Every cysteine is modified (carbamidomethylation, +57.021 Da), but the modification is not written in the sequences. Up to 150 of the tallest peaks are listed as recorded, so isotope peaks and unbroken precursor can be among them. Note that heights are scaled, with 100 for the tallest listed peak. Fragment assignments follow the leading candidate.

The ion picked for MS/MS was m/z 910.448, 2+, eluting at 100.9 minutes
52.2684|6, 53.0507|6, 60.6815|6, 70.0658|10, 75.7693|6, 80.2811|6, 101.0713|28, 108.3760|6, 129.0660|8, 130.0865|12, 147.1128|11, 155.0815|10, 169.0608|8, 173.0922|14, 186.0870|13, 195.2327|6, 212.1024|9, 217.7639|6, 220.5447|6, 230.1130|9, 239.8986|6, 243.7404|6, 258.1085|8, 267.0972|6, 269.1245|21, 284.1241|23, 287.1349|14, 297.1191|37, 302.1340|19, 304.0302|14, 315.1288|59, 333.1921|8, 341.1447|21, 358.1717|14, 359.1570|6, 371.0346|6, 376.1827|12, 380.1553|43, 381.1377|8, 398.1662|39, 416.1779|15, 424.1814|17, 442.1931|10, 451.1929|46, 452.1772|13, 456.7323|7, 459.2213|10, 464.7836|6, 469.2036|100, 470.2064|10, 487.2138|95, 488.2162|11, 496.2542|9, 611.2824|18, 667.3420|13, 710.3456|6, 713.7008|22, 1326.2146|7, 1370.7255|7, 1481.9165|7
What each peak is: 147.1128 y1 +K; 333.1921 y2 +W; 496.2542 y3 +Y; 611.2824 y4 +D; 710.3456 y5 +V; 667.3420 y12^2; 315.1288 b3 +EGQ; 416.1779 b4 +T; 487.2138 b5 +A; 130.0865 y1-NH3; 169.0608 b2-H2O; 297.1191 b3-H2O; 398.1662 b4-H2O; 469.2036 b5-H2O; 287.1349 a3; 459.2213 a5; 155.0815 internal PG; 173.0922 internal TA; 186.0870 internal GQ; 212.1024 internal PGG; 230.1130 internal QT; 358.1717 internal GQTA; 70.0658 imm(P); 101.0713 imm(Q); 470.2064 b5-H2O+i; 488.2162 b5+i
Top candidate: EGQTAPGGVELAVDYWK (confidence 99%)
PTMs: none
Intensity explained: 59%
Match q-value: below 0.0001
From protein: asparagine--tRNA ligase (CNAG_02418, J9VPU9)
Taxon: Cryptococcus neoformans
Neutral mass: 1818.881 Da
Residues whose order the peaks leave open: E1-Q3, P6-A12

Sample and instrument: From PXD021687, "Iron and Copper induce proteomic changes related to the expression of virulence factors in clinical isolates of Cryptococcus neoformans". Taxonomy: Cryptococcus neoformans VNI. Conditions of this sample: strain: clinical isolate 2807 (VNI); material: cytoplasmic protein extract of yeast cells; medium: minimal medium. Proteins were cut into peptides with trypsin. The instrument used was Q Exactive HF.